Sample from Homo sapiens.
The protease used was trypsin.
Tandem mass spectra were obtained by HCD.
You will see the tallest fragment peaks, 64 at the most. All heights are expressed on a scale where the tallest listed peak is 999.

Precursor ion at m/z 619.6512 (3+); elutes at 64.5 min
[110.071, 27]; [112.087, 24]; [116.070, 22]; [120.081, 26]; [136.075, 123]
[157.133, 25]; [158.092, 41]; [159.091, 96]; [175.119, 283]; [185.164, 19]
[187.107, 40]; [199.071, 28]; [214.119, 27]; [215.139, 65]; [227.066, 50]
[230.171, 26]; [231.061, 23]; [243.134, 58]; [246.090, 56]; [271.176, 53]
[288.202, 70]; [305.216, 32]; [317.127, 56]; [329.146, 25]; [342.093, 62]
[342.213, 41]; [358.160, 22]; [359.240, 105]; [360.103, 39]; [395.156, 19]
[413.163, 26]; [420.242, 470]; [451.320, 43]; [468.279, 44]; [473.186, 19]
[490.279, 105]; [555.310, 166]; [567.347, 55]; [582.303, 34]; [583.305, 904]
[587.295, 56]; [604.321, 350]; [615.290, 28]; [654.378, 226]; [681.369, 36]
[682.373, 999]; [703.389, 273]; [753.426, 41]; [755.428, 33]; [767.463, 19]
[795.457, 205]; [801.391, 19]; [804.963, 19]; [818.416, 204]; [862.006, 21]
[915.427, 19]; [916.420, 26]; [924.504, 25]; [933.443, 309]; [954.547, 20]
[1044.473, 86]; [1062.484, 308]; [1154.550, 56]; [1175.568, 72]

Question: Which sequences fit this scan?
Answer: [+304.2071]-DYVIEDDVNMAIR
Assignment confidence: 0.99
Other possibilities: none close

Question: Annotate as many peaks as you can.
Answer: 112.087 = imm R-NH3; 136.075 = imm Y; 158.092 = y1-NH3; 175.119 = y1; 214.119 = int VN; 215.139 = int IE-CO; 231.061 = int DD; 243.134 = int IE; 246.090 = int NM; 271.176 = y2-NH3; 288.202 = y2; 305.216 = intact tag; 317.127 = int NMA; 329.146 = int DVN; 342.093 = int EDD-H2O; 342.213 = y3-NH3; 358.160 = int IED; 359.240 = y3; 360.103 = int EDD; 420.242 = b1; 473.186 = int IEDD; 490.279 = y4; 555.310 = a2; 583.305 = b2; 587.295 = y5-NH3; 604.321 = y5; 654.378 = a3; 682.373 = b3; 703.389 = y6; 767.463 = a4; 795.457 = b4; 801.391 = y7-NH3; 818.416 = y7; 915.427 = y8-H2O; 916.420 = y8-NH3; 924.504 = b5; 933.443 = y8; 1044.473 = y9-H2O; 1062.484 = y9; 1154.550 = b7; 1175.568 = y10

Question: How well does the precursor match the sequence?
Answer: The mass error is +0.4 ppm, as the calculated m/z is 619.6510.